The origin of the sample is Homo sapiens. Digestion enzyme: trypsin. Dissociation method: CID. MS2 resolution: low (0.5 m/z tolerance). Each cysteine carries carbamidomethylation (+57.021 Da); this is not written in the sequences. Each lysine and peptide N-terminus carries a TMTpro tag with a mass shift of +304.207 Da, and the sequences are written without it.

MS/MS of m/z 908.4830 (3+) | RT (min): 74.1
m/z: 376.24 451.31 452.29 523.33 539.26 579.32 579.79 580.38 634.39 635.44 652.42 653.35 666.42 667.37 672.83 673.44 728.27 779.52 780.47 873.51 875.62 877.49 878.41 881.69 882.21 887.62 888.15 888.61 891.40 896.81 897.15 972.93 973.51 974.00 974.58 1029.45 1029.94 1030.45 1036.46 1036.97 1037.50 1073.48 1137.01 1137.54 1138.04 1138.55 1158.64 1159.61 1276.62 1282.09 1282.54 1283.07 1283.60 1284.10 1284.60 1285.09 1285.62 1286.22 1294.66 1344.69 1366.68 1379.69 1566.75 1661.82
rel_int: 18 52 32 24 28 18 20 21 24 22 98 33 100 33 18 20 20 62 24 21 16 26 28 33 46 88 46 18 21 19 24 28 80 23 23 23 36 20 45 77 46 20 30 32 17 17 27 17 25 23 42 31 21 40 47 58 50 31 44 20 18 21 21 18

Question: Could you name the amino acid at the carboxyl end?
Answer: K = lysine.

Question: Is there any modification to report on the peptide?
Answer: No modifications to list.

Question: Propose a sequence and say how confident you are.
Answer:
* FSLPGATCLQGEGQGHLSQK, confident

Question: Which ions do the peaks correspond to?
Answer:
y1	451.31
b2	539.26
y2	579.32
y8 2+	579.79
b3-H2O	634.39
b3	652.42
b3 iso1	653.35
y3	666.42
y3 iso1	667.37
y10 2+	672.83
y4	779.52
y4 iso1	780.47
y13 2+	873.51
b6	877.49
b16 2+	972.93
y6	973.51
b17 2+	1029.94
y17 2+	1036.97
b18 2+	1073.48
b19 2+	1137.54
y8	1158.64
y8 iso1	1159.61
y10	1344.69
b10	1379.69

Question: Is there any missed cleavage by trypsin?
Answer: No, none.